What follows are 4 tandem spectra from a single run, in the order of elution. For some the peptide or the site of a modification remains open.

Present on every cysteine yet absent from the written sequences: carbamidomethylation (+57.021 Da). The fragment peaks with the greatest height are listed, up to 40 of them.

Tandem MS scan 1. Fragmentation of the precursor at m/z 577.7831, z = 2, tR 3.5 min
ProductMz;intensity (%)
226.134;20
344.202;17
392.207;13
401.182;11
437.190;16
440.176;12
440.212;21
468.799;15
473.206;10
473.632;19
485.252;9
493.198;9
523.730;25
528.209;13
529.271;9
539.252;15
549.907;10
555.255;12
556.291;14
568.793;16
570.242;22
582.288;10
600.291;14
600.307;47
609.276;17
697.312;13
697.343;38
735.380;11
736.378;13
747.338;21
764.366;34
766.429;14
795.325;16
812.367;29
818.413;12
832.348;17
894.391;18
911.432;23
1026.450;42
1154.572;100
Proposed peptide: no confident match

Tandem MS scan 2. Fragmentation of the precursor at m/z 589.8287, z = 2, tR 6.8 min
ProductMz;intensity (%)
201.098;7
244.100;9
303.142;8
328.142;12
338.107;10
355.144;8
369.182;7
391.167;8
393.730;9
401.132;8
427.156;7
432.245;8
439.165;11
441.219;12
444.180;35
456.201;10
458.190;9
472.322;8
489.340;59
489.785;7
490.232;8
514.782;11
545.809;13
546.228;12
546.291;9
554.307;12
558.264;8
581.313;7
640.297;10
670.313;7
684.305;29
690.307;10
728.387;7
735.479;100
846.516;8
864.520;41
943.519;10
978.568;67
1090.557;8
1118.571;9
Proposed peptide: AENEFVTVK(+14.02)K - 80%; else AENEFVTVKK(+14.02) - 5%
Annotation, assuming the first: 489.340 y4 | 489.785 y8++ | 490.232 internal NEFV | 554.307 y9++ | 581.313 prec-NH3++ | 690.307 b6 | 735.479 y6 | 846.516 y7-H2O | 864.520 y7 | 978.568 y8

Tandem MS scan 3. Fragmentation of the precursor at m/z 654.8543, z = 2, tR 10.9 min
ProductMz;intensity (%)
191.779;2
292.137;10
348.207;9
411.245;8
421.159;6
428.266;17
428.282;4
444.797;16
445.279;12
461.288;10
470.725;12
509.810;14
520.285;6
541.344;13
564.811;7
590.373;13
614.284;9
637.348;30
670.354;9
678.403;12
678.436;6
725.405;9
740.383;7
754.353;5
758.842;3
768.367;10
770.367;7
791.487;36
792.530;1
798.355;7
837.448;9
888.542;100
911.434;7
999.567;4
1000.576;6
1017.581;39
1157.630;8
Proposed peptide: YQEPIHLPGVR - 99%
Formula: C60H93N17O16
Protein match: Propionyl-CoA carboxylase alpha chain, mitochondrial (Pcca, Q91ZA3)
Residues: 416-426
Termini: one end was not made by the enzyme
Residues the ladder does not order: Y1-Q2, L7-R11
Annotation: 461.288 internal PIHL | 541.344 y5 | 564.811 y10-NH3++ | 614.284 b5-NH3 | 678.403 y6 | 768.367 b6 | 791.487 y7 | 888.542 y8 | 999.567 y9-H2O | 1017.581 y9

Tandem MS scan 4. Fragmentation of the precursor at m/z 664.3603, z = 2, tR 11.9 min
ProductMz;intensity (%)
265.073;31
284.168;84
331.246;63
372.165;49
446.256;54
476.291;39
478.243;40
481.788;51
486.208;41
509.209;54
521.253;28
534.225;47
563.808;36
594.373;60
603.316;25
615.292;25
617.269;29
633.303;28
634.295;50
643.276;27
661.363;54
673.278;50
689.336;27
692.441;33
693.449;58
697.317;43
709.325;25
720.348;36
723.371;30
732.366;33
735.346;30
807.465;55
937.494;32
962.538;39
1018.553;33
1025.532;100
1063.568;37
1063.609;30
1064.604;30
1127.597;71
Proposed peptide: TVTAM(+15.99)DVVYALK isolated at M+1 - 35%
Annotation: 617.269 b6-H2O | 692.441 y6 | 693.449 y6 13C | 807.465 y7 | 1025.532 y9

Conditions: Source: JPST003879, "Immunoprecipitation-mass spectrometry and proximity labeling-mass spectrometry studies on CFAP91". In terms of species, the sample is from Mus musculus. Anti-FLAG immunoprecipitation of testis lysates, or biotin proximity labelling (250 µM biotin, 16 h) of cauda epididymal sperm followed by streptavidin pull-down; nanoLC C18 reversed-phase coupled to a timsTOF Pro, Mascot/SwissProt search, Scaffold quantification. The sample: method: nanoLC-MS/MS, timsTOF Pro. Protease used: trypsin.